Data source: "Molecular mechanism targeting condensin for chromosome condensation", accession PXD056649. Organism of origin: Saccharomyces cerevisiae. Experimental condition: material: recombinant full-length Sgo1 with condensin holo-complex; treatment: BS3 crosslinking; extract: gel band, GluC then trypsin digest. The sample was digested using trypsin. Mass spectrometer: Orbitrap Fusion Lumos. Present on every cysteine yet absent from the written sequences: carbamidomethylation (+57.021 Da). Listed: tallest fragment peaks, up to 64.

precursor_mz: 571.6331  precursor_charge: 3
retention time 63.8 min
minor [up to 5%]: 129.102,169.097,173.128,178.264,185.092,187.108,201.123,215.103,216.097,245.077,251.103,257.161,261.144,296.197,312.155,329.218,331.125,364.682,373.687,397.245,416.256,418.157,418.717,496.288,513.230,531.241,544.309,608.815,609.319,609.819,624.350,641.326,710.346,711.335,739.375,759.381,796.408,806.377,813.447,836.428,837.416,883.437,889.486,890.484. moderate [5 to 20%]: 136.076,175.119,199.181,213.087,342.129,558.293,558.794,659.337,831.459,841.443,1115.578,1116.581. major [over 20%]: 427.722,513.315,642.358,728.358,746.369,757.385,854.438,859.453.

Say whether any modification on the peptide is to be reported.
No, none.

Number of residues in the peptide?
15 residues.

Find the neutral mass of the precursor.
1711.877 Da [(m/z − 1.00728) × 3].

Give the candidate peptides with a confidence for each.
KSLSQDSIPDEPQLR (prob. 99%)

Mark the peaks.
175.119: y1 +R, 513.315: y4 +PQL, 257.161: y4++, 642.358: y5 +E, 757.385: y6 +D, 854.438: y7 +P, 427.722: y7++, 329.218: b3 +KSL, 544.309: b5 +SQ, 659.337: b6 +D, 746.369: b7 +S, 373.687: b7++, 859.453: b8 +I, 496.288: y4-NH3, 624.350: y5-H2O, 739.375: y6-H2O, 836.428: y7-H2O, 837.416: y7-NH3, 418.717: y7-H2O++, 641.326: b6-H2O, 728.358: b7-H2O, 364.682: b7-H2O++, 841.443: b8-H2O, 831.459: a8, 173.128: int. SL-CO, 185.092: int. PD-CO, 201.123: int. SL, 213.087: int. PD, 216.097: int. SQ, 245.077: int. DE, 331.125: int. SQD, 342.129: int. PDE, 418.157: int. SQDS

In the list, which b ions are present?
b3, b5, b6, b7 and b8.

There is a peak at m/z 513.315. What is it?
m/z 513.315 is identified as y4, representing the last 4 residues (PQLR), charge 1+.